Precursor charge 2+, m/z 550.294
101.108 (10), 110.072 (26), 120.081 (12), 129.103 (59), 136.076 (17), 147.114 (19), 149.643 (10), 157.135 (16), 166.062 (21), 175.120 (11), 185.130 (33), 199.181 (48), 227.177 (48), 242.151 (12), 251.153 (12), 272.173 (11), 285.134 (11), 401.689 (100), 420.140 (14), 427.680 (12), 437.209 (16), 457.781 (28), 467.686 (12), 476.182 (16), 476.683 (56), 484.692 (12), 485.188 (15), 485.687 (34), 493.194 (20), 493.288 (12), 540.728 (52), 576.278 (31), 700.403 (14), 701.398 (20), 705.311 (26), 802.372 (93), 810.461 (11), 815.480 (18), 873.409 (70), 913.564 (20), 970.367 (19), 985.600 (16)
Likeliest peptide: LIAPEGGEGTR (confidence 99%)
Modified residues: none; Elemental formula: C46H78N14O17; Calculated monoisotopic mass: 1098.5669 Da; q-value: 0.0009
Peak labels: 175.120 -> y1, 199.181 -> a2, 227.177 -> b2, 401.689 -> y8(2+), 437.209 -> y9(2+), 576.278 -> y6, 802.372 -> y8, 873.409 -> y9

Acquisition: Experimental condition: material: cells; genotype: wild type; treatment: electron donor: ethanol; dose: 20 mM; medium: sulfate basal medium with cobalt and vitamin B12; time: mid-exponential phase. Proteins were proteolysed with trypsin. Tandem mass spectra were obtained on Orbitrap Exploris 480 by means of HCD fragmentation.